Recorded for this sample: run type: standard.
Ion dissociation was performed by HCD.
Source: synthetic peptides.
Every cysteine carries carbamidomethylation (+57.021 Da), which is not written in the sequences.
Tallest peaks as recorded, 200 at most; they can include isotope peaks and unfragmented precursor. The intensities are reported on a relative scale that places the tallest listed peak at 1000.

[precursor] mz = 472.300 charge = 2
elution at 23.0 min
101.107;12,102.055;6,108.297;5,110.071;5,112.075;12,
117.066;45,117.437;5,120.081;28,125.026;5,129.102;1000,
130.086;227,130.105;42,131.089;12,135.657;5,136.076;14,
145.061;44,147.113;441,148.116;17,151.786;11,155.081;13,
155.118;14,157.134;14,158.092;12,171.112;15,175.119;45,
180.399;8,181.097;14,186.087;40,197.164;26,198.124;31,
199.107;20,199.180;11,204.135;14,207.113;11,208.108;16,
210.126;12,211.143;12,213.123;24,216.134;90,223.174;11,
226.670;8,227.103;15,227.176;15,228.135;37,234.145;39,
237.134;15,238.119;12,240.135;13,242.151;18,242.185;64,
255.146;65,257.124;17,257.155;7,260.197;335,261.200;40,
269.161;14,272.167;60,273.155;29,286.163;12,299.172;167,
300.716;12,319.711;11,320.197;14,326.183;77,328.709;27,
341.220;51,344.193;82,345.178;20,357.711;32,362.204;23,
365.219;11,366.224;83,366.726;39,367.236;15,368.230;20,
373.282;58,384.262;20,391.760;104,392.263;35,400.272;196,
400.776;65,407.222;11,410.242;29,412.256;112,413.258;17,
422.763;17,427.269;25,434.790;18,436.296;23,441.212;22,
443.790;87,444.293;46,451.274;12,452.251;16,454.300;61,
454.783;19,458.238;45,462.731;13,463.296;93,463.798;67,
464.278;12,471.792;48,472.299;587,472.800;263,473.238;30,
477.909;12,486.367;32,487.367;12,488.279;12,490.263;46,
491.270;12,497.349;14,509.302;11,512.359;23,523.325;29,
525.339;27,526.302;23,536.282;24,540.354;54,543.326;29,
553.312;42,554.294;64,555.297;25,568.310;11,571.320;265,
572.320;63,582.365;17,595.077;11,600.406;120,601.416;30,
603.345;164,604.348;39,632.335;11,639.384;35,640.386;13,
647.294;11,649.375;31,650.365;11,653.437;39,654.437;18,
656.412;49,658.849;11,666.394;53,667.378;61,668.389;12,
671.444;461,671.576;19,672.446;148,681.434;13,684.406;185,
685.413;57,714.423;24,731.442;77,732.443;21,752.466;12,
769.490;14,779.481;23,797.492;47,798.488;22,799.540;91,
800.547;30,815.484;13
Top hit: GSKANLILK
Reliability: 99%
Next best: -
Modifications: none
Matched intensity: 77%
Backbone bonds with an ion: 8 of 8
Order taken from the database: none
Labelled peaks:
y1-H2O	129.102
p^2	472.299
y6	671.444
y1	147.113
y2	260.197
b6	571.320
p^2 13C	472.800
y1-NH3	130.086
y7^2	400.272
b7	684.406
int. ANL	299.172
y6 13C	672.446
y5	600.406
int. ANLI	412.256
y7-NH3^2	391.760
p-H2O^2	463.296
y7	799.540
int. SK	216.134
y8^2	443.790
b4	344.193
b4-H2O	326.183
p-H2O^2 13C	463.798
b3-H2O	255.146
y7^2 13C	400.776
b6-NH3	554.294
y2-H2O	242.185
b6 13C	572.320
b7-NH3	667.378
int. NLIL	454.300
y3	373.282
b7 13C	685.413
b7-H2O	666.394
int. NLI	341.220
a7	656.412
b8	797.492
y8^2 13C	444.293
a2	117.066
b5	458.238
b2	145.061
y1-H2O 13C	130.105
b6-H2O	553.312
y2 13C	261.200
int. AN	186.087
int. NL	228.135
y7-NH3^2 13C	392.263
y4	486.367
int. SK-H2O	198.124
y7 13C	800.547
a6	543.326
b3	273.155
int. KANL	427.269
b6-NH3 13C	555.297
b8-H2O	779.481
b5-NH3	441.212
b8 13C	798.488
y8-H2O^2	434.790
int. ANLI 13C	413.258
y1 13C	148.116
int. LI	227.176
a8	769.490
y4 13C	487.367
int. AN-CO	158.092
b6^2	286.163
immonium K	101.107
y1-NH3 13C	131.089
int. LI-CO	199.180